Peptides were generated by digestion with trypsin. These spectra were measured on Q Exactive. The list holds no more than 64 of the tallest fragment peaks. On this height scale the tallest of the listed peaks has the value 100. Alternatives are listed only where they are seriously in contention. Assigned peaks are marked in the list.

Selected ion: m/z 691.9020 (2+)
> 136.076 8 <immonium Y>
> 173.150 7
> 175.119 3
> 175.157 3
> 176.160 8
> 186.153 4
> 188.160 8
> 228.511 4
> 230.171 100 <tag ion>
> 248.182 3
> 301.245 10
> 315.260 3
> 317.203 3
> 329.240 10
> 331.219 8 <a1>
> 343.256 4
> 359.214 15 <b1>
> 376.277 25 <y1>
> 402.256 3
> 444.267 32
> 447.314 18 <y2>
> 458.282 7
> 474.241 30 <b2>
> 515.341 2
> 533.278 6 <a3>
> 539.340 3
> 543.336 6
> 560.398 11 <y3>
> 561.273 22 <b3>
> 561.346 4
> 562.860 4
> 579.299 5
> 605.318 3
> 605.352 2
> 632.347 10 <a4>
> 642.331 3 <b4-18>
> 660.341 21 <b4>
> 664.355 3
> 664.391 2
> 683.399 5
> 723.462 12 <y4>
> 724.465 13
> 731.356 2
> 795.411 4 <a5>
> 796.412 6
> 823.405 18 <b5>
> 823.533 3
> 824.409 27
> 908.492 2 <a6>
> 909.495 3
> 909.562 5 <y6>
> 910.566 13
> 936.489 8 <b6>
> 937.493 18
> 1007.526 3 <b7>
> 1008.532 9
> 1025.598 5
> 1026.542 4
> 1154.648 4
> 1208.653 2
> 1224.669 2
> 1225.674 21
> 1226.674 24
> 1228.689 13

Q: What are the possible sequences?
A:
- [TMT6plex]-EDSVYLAK[TMT6plex]: 99%

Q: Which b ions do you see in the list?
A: b1, b2, b3, b4, b5, b6 and b7.

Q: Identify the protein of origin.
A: Protein BMH1 (BMH1, P29311), residues 6 to 13 (not unique: other genes encoding it, 1).